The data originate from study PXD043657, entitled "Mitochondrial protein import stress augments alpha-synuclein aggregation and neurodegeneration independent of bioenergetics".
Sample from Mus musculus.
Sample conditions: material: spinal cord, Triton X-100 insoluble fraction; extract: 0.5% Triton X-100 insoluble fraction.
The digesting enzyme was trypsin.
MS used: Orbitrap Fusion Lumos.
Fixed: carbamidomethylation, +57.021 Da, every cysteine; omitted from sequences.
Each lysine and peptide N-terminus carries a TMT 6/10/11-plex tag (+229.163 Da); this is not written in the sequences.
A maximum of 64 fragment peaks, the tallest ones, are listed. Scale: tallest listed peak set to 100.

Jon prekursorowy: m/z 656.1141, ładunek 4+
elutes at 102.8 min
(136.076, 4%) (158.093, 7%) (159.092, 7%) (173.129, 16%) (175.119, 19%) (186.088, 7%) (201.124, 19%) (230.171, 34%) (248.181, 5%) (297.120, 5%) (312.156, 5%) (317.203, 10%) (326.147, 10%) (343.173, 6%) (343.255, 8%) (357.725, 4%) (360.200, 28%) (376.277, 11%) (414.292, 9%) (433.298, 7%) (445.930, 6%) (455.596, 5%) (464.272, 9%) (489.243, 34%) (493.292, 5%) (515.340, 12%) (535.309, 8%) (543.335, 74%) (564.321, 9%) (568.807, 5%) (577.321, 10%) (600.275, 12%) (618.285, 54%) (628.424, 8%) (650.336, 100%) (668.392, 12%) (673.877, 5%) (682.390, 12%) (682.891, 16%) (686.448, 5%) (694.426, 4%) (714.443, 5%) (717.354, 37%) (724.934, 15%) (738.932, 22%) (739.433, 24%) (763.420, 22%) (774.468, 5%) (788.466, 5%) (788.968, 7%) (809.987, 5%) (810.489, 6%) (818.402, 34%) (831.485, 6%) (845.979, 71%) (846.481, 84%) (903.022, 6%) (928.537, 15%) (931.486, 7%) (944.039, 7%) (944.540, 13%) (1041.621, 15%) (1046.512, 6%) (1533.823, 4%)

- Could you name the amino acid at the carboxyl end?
  Arginine, R.

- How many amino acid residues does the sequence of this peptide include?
  21 residues.

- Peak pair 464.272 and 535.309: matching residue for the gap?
  Spacing 71.037 -> alanine (A), residue mass 71.037.

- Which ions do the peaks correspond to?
  y1 +R	175.12
y3 +GQ	360.20
y4 +E	489.24
y5 +E	618.29
y6 +V	717.35
y7 +T	818.40
y8 +L	931.49
y9 +D	1046.51
b1 +S	317.20
b2 +F	464.27
b3 +A	535.31
b4 +D	650.34
b5 +L	763.42
b8++ +PHR	577.32
b10++ +PL	682.39
b11++ +L	738.93
b12++ +V	788.47
b13++ +D	845.98
b13+++	564.32
y1-NH3	158.09
y3-NH3	343.17
y5-H2O	600.28
b8-NH3++	568.81
b10-NH3++	673.88
b15-H2O++	944.04
b15-NH3++	944.54
int. TV-CO	173.13
int. GQ	186.09
int. TV	201.12
int. PHRPLL	714.44
cleaved tag	230.17
b10++ isotope	682.89
b11++ isotope	739.43
b12++ isotope	788.97
b13++ isotope	846.48

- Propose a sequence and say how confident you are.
  - SFADLPHRPLLVDLTVEEGQR - 99%

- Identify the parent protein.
  Misshapen-like kinase 1 (Mink1, Q9JM52), residues 1132 to 1152.